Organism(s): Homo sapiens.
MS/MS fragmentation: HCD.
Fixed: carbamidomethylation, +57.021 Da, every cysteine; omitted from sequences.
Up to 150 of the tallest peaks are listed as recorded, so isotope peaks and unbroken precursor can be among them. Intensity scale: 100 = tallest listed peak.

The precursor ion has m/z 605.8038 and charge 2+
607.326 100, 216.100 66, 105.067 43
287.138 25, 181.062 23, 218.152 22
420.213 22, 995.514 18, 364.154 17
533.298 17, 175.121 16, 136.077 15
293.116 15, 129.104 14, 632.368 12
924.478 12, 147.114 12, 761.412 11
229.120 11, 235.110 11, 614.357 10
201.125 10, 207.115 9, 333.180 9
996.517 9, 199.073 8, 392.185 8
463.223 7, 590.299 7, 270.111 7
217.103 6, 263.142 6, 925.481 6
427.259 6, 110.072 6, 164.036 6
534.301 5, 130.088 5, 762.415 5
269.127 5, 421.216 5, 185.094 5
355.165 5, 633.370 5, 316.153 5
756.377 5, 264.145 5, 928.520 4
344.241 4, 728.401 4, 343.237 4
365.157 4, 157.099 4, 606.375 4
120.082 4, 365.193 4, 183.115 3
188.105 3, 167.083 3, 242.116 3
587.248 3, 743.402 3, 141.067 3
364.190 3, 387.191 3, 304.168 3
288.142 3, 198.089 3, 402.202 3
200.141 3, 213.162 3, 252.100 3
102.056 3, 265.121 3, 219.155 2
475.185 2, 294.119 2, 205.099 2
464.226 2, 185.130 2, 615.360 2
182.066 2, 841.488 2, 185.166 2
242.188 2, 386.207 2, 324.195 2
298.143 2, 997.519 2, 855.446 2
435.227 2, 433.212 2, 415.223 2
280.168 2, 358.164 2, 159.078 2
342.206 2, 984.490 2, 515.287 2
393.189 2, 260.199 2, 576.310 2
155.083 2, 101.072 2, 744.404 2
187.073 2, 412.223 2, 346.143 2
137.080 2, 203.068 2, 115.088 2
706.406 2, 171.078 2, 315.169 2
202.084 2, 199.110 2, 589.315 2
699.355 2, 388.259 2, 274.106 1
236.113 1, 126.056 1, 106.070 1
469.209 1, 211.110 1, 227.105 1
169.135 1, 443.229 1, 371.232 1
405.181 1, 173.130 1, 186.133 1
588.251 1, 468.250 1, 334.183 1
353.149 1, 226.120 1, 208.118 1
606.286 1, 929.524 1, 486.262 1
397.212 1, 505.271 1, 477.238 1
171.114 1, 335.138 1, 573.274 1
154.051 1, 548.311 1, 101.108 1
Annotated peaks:
ion	m/z
y(1) +K	147.114
y(2) +A	218.152
y(3) +D	333.180
y(4) +S	420.213
y(5) +L	533.298
y(6) +V	632.368
y(7) +E	761.412
y(8) +Y	924.478
y(9) +A	995.514
b(2) +SQ	216.100
b(3) +A	287.138
y(1)-H2O	129.104
y(1)-NH3	130.088
y(2)-H2O	200.141
y(2)-NH3	201.125
y(3)-H2O	315.169
y(3)-NH3	316.153
y(4)-H2O	402.202
y(5)-H2O	515.287
y(6)-H2O	614.357
y(7)-H2O	743.402
b(2)-H2O	198.089
b(2)-NH3	199.073
b(3)-H2O	269.127
b(3)-NH3	270.111
a(2)	188.105
internal-DA-CO	159.078
internal-VL-CO	185.166
internal-DA	187.073
internal-SD	203.068
internal-AY-CO	207.115
internal-EV-H2O	211.110
internal-VL	213.162
internal-EV	229.120
internal-AY	235.110
internal-YE-CO	265.121
internal-SDA	274.106
internal-YE	293.116
internal-EVL-H2O	324.195
internal-EVL	342.206
internal-AYE-H2O	346.143
internal-AYE	364.154
internal-LSDA	387.191
internal-YEV	392.185
internal-VLSD	415.223
internal-AYEV	463.223
internal-YEVL	505.271
immonium Q	101.072
immonium K	101.108
immonium E	102.056
immonium Y	136.077
immonium Y M+1	137.080
internal-AY-CO M+1	208.118
b(2) M+1	217.103
y(2) M+1	219.155
internal-AY M+1	236.113
b(3) M+1	288.142
internal-YE M+1	294.119
y(3) M+1	334.183
internal-AYE M+1	365.157
internal-YEV M+1	393.189
y(4) M+1	421.216
internal-AYEV M+1	464.226
y(5) M+1	534.301
y(6)-H2O M+1	615.360
y(6) M+1	633.370
y(7)-H2O M+1	744.404
y(7) M+1	762.415
y(8) M+1	925.481
y(9) M+1	996.517
y(9) M+2	997.519
Proposed peptides:
#1 SQAYEVLSDAK - 99%
Elemental formula: C52H83N13O20
Mass error: +4.4 ppm
Share of listed intensity explained: 58%
Backbone bonds with an ion: 9 of 10
Protein match: DnaJ homolog subfamily A member 1 (DNAJA1, P31689)